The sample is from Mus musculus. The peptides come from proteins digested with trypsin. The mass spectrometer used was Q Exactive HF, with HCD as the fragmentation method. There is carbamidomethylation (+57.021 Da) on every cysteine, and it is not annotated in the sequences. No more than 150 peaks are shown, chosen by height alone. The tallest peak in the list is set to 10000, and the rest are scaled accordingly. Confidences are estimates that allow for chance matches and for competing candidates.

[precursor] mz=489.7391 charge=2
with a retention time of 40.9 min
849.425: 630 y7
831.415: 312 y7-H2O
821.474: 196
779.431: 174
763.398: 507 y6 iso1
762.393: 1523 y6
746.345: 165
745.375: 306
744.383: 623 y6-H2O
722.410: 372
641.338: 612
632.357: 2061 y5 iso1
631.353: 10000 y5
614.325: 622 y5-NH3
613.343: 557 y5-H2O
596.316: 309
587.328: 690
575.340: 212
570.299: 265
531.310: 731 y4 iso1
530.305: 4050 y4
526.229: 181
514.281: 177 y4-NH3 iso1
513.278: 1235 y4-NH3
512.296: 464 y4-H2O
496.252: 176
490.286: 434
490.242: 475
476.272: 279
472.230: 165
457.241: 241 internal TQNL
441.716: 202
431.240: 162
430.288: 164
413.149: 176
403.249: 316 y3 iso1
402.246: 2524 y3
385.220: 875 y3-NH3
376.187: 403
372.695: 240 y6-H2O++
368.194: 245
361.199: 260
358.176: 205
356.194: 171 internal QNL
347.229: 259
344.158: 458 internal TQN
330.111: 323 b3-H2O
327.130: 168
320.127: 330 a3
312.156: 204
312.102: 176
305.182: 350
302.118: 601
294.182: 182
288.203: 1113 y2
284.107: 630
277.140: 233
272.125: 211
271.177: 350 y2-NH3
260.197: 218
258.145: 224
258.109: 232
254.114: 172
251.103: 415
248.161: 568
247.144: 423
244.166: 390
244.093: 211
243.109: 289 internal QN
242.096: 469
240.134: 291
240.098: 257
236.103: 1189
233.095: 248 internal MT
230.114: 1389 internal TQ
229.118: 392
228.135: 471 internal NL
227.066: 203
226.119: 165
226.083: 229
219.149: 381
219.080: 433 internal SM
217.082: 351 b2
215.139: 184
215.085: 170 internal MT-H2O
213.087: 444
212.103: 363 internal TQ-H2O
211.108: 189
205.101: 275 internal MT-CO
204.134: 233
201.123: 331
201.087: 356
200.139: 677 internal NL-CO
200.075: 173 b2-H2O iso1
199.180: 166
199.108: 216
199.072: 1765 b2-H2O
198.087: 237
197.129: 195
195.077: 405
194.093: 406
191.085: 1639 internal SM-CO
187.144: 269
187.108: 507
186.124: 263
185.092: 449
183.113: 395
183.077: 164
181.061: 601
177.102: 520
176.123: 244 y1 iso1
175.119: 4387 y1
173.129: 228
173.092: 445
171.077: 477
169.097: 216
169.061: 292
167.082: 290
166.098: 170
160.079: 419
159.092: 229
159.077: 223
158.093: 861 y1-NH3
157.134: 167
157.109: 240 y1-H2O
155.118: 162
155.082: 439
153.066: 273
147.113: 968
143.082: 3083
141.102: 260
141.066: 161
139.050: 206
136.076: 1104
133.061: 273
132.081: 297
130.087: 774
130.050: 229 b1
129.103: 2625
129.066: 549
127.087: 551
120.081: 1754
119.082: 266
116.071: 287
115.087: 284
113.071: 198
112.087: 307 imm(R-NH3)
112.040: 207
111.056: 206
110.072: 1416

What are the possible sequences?
1. [Acetyl]-SSMTQNLR (confident, 99%)

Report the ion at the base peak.
For m/z 631.353, the assignment is y5: the last 5 residues (TQNLR), charge 1+.